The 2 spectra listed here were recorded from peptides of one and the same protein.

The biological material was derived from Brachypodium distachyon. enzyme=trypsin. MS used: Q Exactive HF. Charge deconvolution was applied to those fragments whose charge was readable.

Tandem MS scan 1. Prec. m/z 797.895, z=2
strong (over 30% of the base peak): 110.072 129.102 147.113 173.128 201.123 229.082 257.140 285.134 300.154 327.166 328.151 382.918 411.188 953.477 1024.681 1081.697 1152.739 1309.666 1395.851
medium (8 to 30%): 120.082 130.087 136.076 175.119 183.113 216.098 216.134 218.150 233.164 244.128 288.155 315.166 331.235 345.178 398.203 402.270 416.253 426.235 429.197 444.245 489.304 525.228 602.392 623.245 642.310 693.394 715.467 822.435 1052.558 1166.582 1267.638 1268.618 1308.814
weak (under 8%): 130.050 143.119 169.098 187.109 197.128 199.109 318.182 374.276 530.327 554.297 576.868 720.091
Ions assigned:
147.113	y1 +K
218.150	y2 +A
331.235	y3 +I
402.270	y4 +A
530.327	y5 +Q
693.394	y6 +Y
822.435	y7 +E
953.477	y8 +M
1166.582	y10 +NV
1267.638	y11 +T
229.082	b2 +[Acetyl]-GE
328.151	b3 +V
429.197	b4 +T
642.310	b6 +NV
129.102	y1-H2O
130.087	y1-NH3
201.123	y2-NH3
411.188	b4-H2O
525.228	b5-H2O
300.154	a3
315.166	int. VTN
136.076	Imm-Y
Peptide: [Acetyl]-GEVTNVMEYQAIAK
Conf.: 99%

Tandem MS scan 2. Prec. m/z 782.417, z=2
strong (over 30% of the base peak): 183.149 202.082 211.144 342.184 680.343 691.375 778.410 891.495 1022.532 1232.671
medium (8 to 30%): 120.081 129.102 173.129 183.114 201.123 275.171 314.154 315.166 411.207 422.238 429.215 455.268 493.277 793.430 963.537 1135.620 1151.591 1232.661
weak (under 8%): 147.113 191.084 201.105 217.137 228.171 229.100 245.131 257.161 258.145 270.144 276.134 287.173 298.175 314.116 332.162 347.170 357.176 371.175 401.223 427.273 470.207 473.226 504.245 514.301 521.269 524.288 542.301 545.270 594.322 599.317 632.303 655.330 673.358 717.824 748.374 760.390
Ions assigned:
147.113	y1 +K
275.171	y2 +Q
422.238	y3 +F
493.277	y4 +A
594.322	y5 +T
691.375	y6 +P
778.410	y7 +S
891.495	y8 +I
1022.532	y9 +M
1135.620	y10 +I
1232.671	y11 +P
201.123	b2 +IS
332.162	b3 +M
429.215	b4 +P
542.301	b5 +I
129.102	y1-H2O
257.161	y2-H2O
258.145	y2-NH3
183.114	b2-H2O
314.154	b3-H2O
411.207	b4-H2O
524.288	b5-H2O
655.330	b6-H2O
173.129	a2
401.223	a4
183.149	int. PI-CO
201.105	int. MP-CO
211.144	int. PI
217.137	int. IM-CO
229.100	int. MP
245.131	int. IM
270.144	int. PTA
276.134	int. FQ
298.175	int. ISP
342.184	int. MPI
347.170	int. AFQ
357.176	int. SPTA
455.268	int. PIMI
473.226	int. MPIM
545.270	int. PTAFQ
120.081	Imm-F
Peptide: ISMPIMISPTAFQK
Conf.: 99%

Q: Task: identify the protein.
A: (S)-2-hydroxy-acid oxidase (LOC100842068, I1GMI4).

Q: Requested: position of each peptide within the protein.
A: GEVTNVMEYQAIAK (2-15), ISMPIMISPTAFQK (70-83).

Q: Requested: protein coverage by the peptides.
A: The peptides cover 28 of the 369 residues, i.e. 8%.